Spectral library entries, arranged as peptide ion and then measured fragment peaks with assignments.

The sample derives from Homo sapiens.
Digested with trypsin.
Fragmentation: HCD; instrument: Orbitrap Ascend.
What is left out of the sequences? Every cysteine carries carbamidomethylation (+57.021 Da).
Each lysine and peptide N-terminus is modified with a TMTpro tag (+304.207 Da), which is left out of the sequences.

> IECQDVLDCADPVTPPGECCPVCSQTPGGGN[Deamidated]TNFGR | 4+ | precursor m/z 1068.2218
[169.134, 35] [internal PV-28]
[171.113, 5]
[175.119, 6] [y_1]
[197.129, 15] [internal PV]
[201.124, 7] [internal VT]
[232.141, 11] [y_2]
[244.093, 7] [internal QD]
[256.093, 5]
[276.065, 12] [internal DC]
[280.166, 6] [internal PVT-18]
[284.124, 6] [internal ADP]
[298.176, 24] [internal PVT]
[347.102, 22] [internal DCA]
[357.160, 6] [internal CPV]
[379.209, 5] [y_3]
[381.177, 12] [internal PPGE]
[390.304, 6] [a_1]
[404.124, 6] [internal CQD]
[418.299, 33] [b_1]
[462.129, 12] [internal DCAD]
[475.733, 17]
[489.226, 18] [y_10(2+)]
[493.253, 8] [y_4]
[525.267, 10]
[541.208, 7] [internal PPGEC]
[547.342, 33] [b_2]
[558.235, 5]
[575.214, 8]
[594.300, 76] [y_5]
[673.245, 6]
[701.239, 14] [internal PPGECC]
[707.372, 16] [b_3]
[709.326, 9] [y_6]
[766.349, 6] [y_7]
[823.370, 9] [y_8]
[835.431, 15] [b_4]
[869.366, 8]
[880.392, 17] [y_9]
[897.360, 16]
[950.458, 80] [b_5]
[960.426, 5] [y_10-17]
[977.444, 100] [y_10]
[998.408, 7]
[1049.526, 63] [b_6]
[1057.389, 7]
[1078.493, 19] [y_11]
[1127.465, 7]
[1162.611, 32] [b_7]
[1166.983, 11] [y_22-17(2+)]
[1175.488, 37] [y_22(2+)]
[1175.988, 80] [y_22(2+) iso1]
[1272.481, 5]
[1273.486, 5]
[1277.640, 27] [b_8]
[1293.583, 13] [y_13]
[1329.537, 6]
[1373.530, 8]
[1374.533, 9]
[1453.615, 14] [y_14]
[1508.707, 8] [b_10]
[1623.733, 41] [b_11]
[1649.735, 13] [y_16]
[1650.738, 16] [y_16 iso1]
[1757.680, 6]
Match confidence: 0.99